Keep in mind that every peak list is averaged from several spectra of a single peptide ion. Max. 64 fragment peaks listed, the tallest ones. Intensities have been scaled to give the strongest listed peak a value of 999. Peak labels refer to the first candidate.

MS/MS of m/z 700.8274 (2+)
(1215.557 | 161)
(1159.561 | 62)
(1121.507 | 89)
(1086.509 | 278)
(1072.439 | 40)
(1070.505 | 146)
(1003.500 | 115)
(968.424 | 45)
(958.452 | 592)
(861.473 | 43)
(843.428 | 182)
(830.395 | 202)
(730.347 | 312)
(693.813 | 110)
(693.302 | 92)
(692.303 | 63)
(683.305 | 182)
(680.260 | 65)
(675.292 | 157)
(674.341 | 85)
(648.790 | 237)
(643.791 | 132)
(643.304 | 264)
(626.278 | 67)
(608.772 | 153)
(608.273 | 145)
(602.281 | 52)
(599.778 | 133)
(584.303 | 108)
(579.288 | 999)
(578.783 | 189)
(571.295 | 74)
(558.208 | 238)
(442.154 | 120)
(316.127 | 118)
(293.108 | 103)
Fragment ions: [(643.304, "y5"), (730.347, "y6"), (843.428, "y7"), (958.452, "y8"), (1086.509, "y9"), (1215.557, "y10"), (608.273, "y10++"), (643.791, "y11++"), (558.208, "b5"), (626.278, "y5-NH3"), (599.778, "y10-NH3++"), (692.303, "prec-NH3++"), (608.772, "y10++ isotope")]
Shortlist:
1. NAEQDLSDMIHK	0.99
Calculated mass: 1399.6402 Da

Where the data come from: Organism of origin: Zea mays. Fragmentation mode: CID.